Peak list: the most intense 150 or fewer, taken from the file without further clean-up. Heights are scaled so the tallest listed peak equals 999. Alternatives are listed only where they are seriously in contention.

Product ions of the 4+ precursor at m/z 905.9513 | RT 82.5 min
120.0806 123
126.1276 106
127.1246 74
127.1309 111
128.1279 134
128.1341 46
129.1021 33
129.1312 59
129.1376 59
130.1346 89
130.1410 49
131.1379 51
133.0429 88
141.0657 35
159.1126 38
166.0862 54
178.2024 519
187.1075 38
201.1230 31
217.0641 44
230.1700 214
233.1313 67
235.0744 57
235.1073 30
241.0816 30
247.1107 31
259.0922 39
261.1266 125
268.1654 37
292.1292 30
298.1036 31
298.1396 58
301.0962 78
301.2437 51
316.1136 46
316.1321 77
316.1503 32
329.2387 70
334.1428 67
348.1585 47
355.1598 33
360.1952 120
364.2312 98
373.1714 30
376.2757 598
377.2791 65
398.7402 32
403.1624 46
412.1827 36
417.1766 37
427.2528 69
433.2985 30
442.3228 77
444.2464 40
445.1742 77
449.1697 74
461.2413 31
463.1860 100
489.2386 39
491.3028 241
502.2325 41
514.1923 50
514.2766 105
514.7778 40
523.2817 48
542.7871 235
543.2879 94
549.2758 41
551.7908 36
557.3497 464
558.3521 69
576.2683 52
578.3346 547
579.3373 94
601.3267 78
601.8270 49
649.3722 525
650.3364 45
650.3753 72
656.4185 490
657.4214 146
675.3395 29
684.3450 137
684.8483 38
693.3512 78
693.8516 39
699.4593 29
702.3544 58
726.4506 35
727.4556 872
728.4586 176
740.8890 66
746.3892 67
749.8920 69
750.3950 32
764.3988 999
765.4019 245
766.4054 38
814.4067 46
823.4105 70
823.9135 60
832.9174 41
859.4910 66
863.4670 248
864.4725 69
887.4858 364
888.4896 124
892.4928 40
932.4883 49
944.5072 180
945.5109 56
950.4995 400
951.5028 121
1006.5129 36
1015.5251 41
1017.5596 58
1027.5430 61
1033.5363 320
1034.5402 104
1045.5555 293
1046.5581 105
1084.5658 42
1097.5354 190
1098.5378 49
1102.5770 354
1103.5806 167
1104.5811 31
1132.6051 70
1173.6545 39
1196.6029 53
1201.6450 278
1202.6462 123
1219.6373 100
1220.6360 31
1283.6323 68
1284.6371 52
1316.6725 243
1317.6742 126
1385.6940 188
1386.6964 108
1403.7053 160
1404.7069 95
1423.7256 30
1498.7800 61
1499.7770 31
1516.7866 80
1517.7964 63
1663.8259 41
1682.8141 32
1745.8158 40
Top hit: [+229.1629]-VLDVAC[+57.0215]GTGVDSIM[+15.9949]LVEEGFSVM[+15.9949]SVDASDK[+229.1629] - 0.99
Modified residues: a TMT 6/10/11-plex tag on the N-terminus, carbamidomethylation on C6, oxidation on M14, oxidation on M23 and a TMT 6/10/11-plex tag on K30
Formula: C148[13C]8H256N34[15N]2O55S3
Calculated monoisotopic mass: 3619.7713 Da
Error: +1.3 ppm
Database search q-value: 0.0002
Species: Mus musculus
Stretches of unproven order: L15-V16, E17-F20
Fragment ions:
376.2757 → y1
491.3028 → y2
578.3346 → y3
649.3722 → y4
764.3988 → y5
863.4670 → y6
950.4995 → y7
1097.5354 → y8
549.2758 → y8^2+
1196.6029 → y9
1283.6323 → y10
1745.8158 → y14
329.2387 → b1
442.3228 → b2
557.3497 → b3
656.4185 → b4
727.4556 → b5
887.4858 → b6
944.5072 → b7
1045.5555 → b8
1102.5770 → b9
1201.6450 → b10
1316.6725 → b11
1403.7053 → b12
1516.7866 → b13
1663.8259 → b14
746.3892 → y5-18
932.4883 → y7-18
1033.5363 → y8-64
1132.6051 → y9-64
1219.6373 → y10-64
1423.7256 → y12-64
1027.5430 → b8-18
1084.5658 → b9-18
1385.6940 → b12-18
1498.7800 → b13-18
301.2437 → a1
699.4593 → a5
859.4910 → a6
1017.5596 → a8
1173.6545 → a10
159.1126 → SV-28 internal
187.1075 → SV internal
201.1230 → SI internal
217.0641 → M[+15.9949]S-18 internal
233.1313 → IM[+15.9949]-28 internal
235.0744 → M[+15.9949]S internal
235.1073 → FS internal
241.0816 → EE-18 internal
247.1107 → VM[+15.9949] internal
259.0922 → EE internal
261.1266 → IM[+15.9949] internal
292.1292 → GFS internal
298.1036 → EEG-18 internal
298.1396 → DSI-18 internal
316.1136 → EEG internal
316.1321 → EGF-18 internal
316.1503 → DSI internal
334.1428 → EGF internal
348.1585 → SIM[+15.9949] internal
360.1952 → M[+15.9949]LV internal
373.1714 → TGVD internal
449.1697 → M[+15.9949]SVD internal
461.2413 → SIM[+15.9949]L internal
463.1860 → DSIM[+15.9949] internal
489.2386 → M[+15.9949]LVE internal
120.0806 → imm(F)
133.0429 → imm(C(cam))
230.1700 → tag ion
126.1276 → tag reporter
127.1246 → tag reporter
127.1309 → tag reporter
128.1279 → tag reporter
128.1341 → tag reporter
129.1312 → tag reporter
129.1376 → tag reporter
130.1346 → tag reporter
130.1410 → tag reporter
131.1379 → tag reporter
377.2791 → y1 13C
558.3521 → b3 13C
579.3373 → y3 13C
650.3753 → y4 13C
657.4214 → b4 13C
728.4586 → b5 13C
765.4019 → y5 13C
766.4054 → y5 13C2
864.4725 → y6 13C
888.4896 → b6 13C
945.5109 → b7 13C
951.5028 → y7 13C
1034.5402 → y8-64 13C
1046.5581 → b8 13C
1098.5378 → y8 13C
1103.5806 → b9 13C
1104.5811 → b9 13C2
1202.6462 → b10 13C
1220.6360 → y10-64 13C
1284.6371 → y10 13C
1317.6742 → b11 13C
1386.6964 → b12-18 13C
1404.7069 → b12 13C
1499.7770 → b13-18 13C
1517.7964 → b13 13C

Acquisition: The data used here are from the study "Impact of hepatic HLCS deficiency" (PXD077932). This one is from Mus musculus. Experimental condition: run type: fraction series; material: liver; genotype: Hlcs floxed; time: 24 h fasted; tmt mix: eGFP-injected control and iCre-injected Hlcs liver knockout; fraction: 1. Enzyme: trypsin. Which instrument and fragmentation? Orbitrap Fusion Lumos and HCD.